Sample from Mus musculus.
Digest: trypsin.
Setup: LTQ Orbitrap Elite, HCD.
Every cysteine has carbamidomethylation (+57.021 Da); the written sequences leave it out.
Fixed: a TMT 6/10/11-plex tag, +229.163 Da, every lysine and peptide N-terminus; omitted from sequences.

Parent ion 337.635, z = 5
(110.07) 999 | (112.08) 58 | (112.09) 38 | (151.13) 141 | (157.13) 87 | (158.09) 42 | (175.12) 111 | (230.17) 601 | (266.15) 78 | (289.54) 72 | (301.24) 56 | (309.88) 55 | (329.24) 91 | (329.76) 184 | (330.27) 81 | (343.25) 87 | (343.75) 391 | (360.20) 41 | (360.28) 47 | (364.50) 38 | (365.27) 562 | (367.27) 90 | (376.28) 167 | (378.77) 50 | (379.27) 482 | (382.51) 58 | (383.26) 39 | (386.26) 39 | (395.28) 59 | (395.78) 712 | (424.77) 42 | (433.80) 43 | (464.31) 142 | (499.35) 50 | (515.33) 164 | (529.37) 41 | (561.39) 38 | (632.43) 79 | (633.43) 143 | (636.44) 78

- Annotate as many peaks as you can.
  - immonium H, 110.07
- tag ion, 230.17
- a1, 301.24
- y4³⁺, 309.88
- b1, 329.24
- b2²⁺, 343.75
- y2²⁺, 367.27
- y1, 376.28
- b3²⁺, 379.27
- y3²⁺, 395.78
- y4²⁺, 464.31

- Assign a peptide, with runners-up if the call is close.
  VKAHGKK
Posterior probability: 99%

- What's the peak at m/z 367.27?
  The peak at m/z 367.27 comes from y2²⁺, that is, the last 2 residues (KK), charge 2+.